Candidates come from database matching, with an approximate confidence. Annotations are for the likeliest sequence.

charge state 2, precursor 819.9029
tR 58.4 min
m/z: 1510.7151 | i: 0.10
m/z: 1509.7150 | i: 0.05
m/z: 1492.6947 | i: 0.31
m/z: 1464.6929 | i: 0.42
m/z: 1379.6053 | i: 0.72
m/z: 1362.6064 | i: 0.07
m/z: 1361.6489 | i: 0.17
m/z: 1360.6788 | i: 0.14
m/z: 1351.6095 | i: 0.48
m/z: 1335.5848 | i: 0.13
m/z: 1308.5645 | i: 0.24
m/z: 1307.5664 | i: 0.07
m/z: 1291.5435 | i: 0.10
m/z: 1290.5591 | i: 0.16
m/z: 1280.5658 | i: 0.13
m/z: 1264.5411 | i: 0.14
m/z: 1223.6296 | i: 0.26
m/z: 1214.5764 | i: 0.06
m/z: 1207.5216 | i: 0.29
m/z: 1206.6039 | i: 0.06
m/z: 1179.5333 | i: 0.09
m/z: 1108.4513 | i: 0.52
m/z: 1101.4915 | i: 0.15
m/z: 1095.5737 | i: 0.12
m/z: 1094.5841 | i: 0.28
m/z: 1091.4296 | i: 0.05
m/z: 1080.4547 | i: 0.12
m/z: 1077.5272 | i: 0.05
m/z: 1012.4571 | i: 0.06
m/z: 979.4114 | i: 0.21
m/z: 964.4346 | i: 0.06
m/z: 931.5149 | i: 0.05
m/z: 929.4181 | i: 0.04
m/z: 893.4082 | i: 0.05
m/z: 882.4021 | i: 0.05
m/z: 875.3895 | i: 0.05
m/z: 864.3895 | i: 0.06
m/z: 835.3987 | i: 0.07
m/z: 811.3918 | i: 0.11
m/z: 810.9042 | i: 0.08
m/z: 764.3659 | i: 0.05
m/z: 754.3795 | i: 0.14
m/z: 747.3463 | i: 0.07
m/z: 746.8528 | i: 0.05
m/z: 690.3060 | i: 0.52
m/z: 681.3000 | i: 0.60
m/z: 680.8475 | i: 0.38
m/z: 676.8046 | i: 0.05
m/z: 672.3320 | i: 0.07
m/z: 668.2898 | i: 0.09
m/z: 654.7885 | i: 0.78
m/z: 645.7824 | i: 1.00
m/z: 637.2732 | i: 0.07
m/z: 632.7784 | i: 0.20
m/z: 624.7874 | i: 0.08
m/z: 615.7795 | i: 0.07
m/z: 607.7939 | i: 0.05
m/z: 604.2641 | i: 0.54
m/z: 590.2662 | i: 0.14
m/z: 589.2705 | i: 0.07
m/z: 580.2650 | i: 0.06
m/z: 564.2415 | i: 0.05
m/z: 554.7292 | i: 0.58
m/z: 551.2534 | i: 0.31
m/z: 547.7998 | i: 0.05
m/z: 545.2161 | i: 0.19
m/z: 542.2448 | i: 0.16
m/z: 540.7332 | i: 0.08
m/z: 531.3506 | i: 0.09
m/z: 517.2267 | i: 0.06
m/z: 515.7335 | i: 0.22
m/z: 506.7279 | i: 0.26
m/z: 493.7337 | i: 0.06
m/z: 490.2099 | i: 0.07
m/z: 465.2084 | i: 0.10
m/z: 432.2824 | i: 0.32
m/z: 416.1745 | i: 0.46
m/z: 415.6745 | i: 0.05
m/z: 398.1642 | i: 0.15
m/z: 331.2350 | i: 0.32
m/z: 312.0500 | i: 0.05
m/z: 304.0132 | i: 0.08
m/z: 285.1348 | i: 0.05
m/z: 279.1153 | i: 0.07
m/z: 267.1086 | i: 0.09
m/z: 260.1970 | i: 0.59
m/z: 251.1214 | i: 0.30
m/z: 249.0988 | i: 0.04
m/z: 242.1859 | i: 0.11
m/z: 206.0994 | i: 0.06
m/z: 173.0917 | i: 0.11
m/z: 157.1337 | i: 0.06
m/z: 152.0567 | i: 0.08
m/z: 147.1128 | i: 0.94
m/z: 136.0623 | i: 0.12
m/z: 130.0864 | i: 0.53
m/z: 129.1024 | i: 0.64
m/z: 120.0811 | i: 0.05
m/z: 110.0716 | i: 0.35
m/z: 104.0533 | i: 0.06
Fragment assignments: 104.0533 [immonium M] | 110.0716 [immonium H] | 120.0811 [immonium F] | 129.1024 [y1-H2O] | 130.0864 [y1-NH3] | 147.1128 [y1] | 173.0917 [int. TA] | 242.1859 [y2-H2O] | 249.0988 [int. HE-H2O] | 251.1214 [a2] | 260.1970 [y2] | 267.1086 [int. HE] | 279.1153 [b2] | 285.1348 [int. FH] | 331.2350 [y3] | 398.1642 [b3-H2O] | 416.1745 [b3] | 432.2824 [y4] | 490.2099 [b7(2+)] | 517.2267 [a4] | 531.3506 [y5] | 545.2161 [b4] | 547.7998 [y9(2+)] | 554.7292 [b8(2+)] | 564.2415 [int. EYRD] | 604.2641 [b9(2+)] | 645.7824 [b10-H2O(2+)] | 654.7885 [b10(2+)] | 672.3320 [y11-NH3(2+)] | 680.8475 [y11(2+)] | 681.3000 [b11-H2O(2+)] | 690.3060 [b11(2+)] | 746.8528 [b12(2+)] | 754.3795 [y12(2+)] | 810.9042 [parent-H2O(2+)] | 811.3918 [parent-NH3(2+)] | 864.3895 [b6] | 931.5149 [y8] | 979.4114 [b7] | 1080.4547 [a8] | 1091.4296 [b8-NH3] | 1094.5841 [y9] | 1108.4513 [b8] | 1179.5333 [a9] | 1206.6039 [y10-NH3] | 1207.5216 [b9] | 1223.6296 [y10] | 1280.5658 [a10] | 1290.5591 [b10-H2O] | 1291.5435 [b10-NH3] | 1308.5645 [b10] | 1351.6095 [a11] | 1360.6788 [y11] | 1379.6053 [b11] | 1464.6929 [a12] | 1492.6947 [b12]
Best match: MFHEYRDEVTALK 0.99
Modified residues: none | Elemental formula: C73H111N19O22S | Intensity explained: 78% | Bonds covered: 12 of 12 | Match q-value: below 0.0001 | Protein match: DUF465 domain-containing protein (HCBAA847_2110, A0AAI8QHS5) | Location: 1-13 | Organism: Helicobacter cinaedi | Measured neutral mass: 1637.791 Da

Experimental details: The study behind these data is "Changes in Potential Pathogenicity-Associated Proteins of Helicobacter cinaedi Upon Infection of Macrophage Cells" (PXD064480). The sample under study is from Helicobacter cinaedi CCUG 18818 = ATCC BAA-847. Sample conditions: strain: ATCC BAA-847. The digest was prepared with trypsin. The mass spectrometer was Q Exactive HF.